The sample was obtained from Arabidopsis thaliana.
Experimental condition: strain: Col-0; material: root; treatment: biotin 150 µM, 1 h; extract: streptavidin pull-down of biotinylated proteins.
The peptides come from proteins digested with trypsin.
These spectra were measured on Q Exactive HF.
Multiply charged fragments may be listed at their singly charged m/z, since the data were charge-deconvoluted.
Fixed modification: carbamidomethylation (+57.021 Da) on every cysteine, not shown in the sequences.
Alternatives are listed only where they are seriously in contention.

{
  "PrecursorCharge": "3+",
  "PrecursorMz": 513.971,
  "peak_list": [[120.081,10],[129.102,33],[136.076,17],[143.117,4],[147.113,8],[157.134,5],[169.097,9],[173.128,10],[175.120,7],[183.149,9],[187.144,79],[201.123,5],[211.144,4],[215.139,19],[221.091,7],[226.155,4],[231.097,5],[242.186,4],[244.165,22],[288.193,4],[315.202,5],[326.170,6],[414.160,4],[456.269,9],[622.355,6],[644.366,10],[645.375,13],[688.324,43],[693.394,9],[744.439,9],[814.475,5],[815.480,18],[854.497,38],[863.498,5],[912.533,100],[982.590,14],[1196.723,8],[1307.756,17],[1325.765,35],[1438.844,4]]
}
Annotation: 147.113 -> y1 +K, 244.165 -> y2 +P, 315.202 -> y3 +A, 644.366 -> y6 +SLE, 854.497 -> y8 +PI, 982.590 -> y9 +K, 1196.723 -> y11 +TI, 1325.765 -> y12 +E, 1438.844 -> y13 +L, 215.139 -> b2 +TL, 129.102 -> y1-H2O, 226.155 -> y2-H2O, 1307.756 -> y12-H2O, 326.170 -> b3-H2O, 187.144 -> a2, 169.097 -> int(AP), 173.128 -> int(IS-CO), 183.149 -> int(PI-CO), 201.123 -> int(IS), 211.144 -> int(PI), 231.097 -> int(ET), 242.186 -> int(IK)
Rank 1: TLETIKPISLEAPK [99%]
Chemical formula: C70H122N16O22; Calculated mass: 1538.8920 Da; Matched intensity: 56%